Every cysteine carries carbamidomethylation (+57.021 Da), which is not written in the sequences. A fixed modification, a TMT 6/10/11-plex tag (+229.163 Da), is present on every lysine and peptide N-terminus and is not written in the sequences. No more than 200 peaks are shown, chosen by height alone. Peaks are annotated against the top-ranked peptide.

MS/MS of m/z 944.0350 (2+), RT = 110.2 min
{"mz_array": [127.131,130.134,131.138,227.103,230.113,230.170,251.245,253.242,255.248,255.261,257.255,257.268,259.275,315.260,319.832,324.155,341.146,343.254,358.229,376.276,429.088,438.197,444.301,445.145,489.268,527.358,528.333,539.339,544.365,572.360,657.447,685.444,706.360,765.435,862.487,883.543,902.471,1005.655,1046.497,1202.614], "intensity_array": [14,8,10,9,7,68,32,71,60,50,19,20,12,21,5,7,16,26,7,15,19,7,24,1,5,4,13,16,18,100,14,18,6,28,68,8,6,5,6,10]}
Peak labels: y1 +K (376.276), y2 +Y (539.339), y4 +PE (765.435), y5 +P (862.487), y8 +PEN (1202.614), b1 +I (343.254), b2 +T (444.301), b3 +Q (572.360), b4 +I (685.444), a1 (315.260), a3 (544.365), a4 (657.447), int(PE) (227.103), int(TQ) (230.113), int(PPE) (324.155), int(PEN) (341.146), int(PENP) (438.197), whole tag (230.170), tag reporter (127.131), tag reporter (130.134), tag reporter (131.138)
Peptide call: ITQIPENPPEYK - 99%
Mods: only the fixed ones | Elemental formula: C81[13C]8H141N17[15N]2O25 | Precursor mass error: -0.0 ppm | Intensity explained: 59% | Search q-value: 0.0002

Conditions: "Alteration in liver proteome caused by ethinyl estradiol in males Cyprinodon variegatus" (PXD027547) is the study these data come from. The material is from Cyprinodon variegatus. Experimental condition: run type: fraction series; material: liver; sex: male; TMT mix: 5 ethinyl estradiol 100 ng/L pools and 5 solvent control (DMSO) pools; time: 7 days exposure. Enzymatic digestion was performed using trypsin. Spectra from LTQ Orbitrap Elite.